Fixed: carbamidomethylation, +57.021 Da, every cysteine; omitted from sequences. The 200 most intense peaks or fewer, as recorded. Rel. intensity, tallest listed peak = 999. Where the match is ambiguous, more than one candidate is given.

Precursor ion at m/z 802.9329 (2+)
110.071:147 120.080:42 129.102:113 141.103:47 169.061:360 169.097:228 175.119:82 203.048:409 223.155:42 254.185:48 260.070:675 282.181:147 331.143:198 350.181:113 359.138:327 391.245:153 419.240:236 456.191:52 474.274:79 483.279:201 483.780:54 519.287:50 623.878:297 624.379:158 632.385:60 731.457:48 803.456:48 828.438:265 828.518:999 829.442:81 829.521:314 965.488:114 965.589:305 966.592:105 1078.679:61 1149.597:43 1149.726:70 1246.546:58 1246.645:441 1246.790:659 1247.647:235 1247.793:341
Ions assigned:
175.119	y1
519.287	y5
483.279	y9++
203.048	b1
260.070	b2
359.138	b3
456.191	b4
474.274	y9-H2O++
331.143	a3
282.181	internal PAI
419.240	internal PAIH
110.071	imm(H)
483.780	y9++ isotope
Peptide matches: {"(+42.01)-CGVPAIHPVLSGLSR": "secure"}
Precursor error: +0.5 ppm
Bonds covered: 7 of 14
Observed mass: 1603.851 Da
Residues the ladder does not order: A5-I6, H7-L10, S11-S14

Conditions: This sample is of Homo sapiens origin. Fragmentation method: HCD.